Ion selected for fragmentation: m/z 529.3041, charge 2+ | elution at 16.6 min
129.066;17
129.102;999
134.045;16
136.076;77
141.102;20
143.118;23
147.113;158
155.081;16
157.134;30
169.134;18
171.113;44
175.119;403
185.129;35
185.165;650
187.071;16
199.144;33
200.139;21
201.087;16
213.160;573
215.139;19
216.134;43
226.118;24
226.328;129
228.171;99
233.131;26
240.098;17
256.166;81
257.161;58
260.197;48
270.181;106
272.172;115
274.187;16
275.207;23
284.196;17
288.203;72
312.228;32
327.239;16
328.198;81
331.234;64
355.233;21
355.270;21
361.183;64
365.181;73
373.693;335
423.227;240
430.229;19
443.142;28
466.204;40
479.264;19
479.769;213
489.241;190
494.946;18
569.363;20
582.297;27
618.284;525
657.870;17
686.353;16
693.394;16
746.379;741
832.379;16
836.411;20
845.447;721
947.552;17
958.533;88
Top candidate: VLVKEQGER
Certainty: firm, 99%
Also possible: none found
Formula: C45H80N14O15
Explained intensity: 64%
Assigned peaks: 175.119 [y1]; 185.165 [a2]; 187.071 [int. GE]; 213.160 [b2]; 228.171 [int. VK]; 312.228 [b3]; 361.183 [y3]; 365.181 [y6-NH3++]; 373.693 [y6++]; 423.227 [y7++]; 479.769 [y8++]; 489.241 [y4]; 569.363 [b5]; 618.284 [y5]; 746.379 [y6]; 845.447 [y7]; 958.533 [y8]

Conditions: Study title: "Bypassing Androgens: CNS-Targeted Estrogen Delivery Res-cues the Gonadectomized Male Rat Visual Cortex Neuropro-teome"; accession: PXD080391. Derived from Rattus norvegicus. Protease: trypsin. Source instrument: Orbitrap Exploris 480.